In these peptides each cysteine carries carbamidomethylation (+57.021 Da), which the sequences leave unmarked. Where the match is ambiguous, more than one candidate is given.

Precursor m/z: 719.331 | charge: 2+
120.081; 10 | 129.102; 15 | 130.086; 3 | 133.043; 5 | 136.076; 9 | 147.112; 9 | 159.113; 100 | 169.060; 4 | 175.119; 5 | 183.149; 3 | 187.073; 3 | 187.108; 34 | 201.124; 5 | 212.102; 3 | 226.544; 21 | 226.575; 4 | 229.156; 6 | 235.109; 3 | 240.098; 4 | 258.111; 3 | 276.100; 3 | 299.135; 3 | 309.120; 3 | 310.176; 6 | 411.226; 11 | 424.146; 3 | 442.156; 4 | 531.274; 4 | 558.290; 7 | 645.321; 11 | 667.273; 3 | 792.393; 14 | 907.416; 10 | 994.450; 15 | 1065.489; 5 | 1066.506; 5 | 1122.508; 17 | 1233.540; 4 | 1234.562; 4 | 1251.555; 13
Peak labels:
147.112 → y1
310.176 → y2
411.226 → y3
558.290 → y4
645.321 → y5
792.393 → y6
907.416 → y7
994.450 → y8
1065.489 → y9
1122.508 → y10
1251.555 → y11
187.108 → b2
129.102 → y1-H2O
130.086 → y1-NH3
1233.540 → y11-H2O
159.113 → a2
169.060 → internal EG-H2O
187.073 → internal EG
235.109 → internal FS
120.081 → immonium F
136.076 → immonium Y
Candidate: SVEGASDFSFTYK
Assignment confidence: 99%
Mods: none
Elemental formula: C65H92N14O23
Intensity explained: 77%
Source protein: asparagine synthase (glutamine-hydrolyzing) (asnB, A0ABX5QTU8)
Residues: 447-459
Taxon: Fervidobacterium changbaicum

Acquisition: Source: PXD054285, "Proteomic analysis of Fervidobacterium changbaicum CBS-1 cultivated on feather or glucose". The sample analysed here came from Fervidobacterium changbaicum. Sample conditions: strain: CBS-1; genome: CP026721. For digestion, trypsin was used. Measured on Orbitrap Exploris 480.